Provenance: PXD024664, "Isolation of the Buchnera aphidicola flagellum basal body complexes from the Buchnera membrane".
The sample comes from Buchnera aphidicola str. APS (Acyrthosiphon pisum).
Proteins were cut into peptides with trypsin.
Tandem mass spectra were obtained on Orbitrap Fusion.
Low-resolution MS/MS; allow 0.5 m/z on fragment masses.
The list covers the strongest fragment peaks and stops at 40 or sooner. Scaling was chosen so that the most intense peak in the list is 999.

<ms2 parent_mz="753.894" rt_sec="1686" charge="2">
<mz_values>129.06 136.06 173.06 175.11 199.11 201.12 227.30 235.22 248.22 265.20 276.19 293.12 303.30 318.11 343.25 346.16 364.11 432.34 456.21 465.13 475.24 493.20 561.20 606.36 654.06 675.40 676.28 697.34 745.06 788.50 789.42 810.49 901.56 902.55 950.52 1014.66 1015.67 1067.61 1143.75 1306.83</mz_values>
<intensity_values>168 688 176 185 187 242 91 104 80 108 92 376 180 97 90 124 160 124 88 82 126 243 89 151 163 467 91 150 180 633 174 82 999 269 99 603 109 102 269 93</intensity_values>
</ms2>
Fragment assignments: y1 +R 175.11; y2 +K 303.30; y3 +E 432.34; y5 +NE 675.40; y6 +I 788.50; y7 +L 901.56; y8 +I 1014.66; y9 +E 1143.75; y10 +Y 1306.83; y10^2+ 654.06; b2 +EA 201.12; b3 +Y 364.11; b4 +E 493.20; b5 +I 606.36; b3-H2O 346.16; b4-H2O 475.24; a2 173.06; precursor-H2O^2+ 745.06; imm(Y) 136.06; y5 M+1 676.28; y6 M+1 789.42; y7 M+1 902.55; y8 M+1 1015.67
Best candidate: EAYEILINEEKR
Match confidence: 0.99
Modified residues: none; Molecular formula: C66H107N17O23; Calculated monoisotopic mass: 1505.7726 Da; Bonds covered: 9 of 11; Protein: Chaperone protein DnaJ (dnaJ, O32465)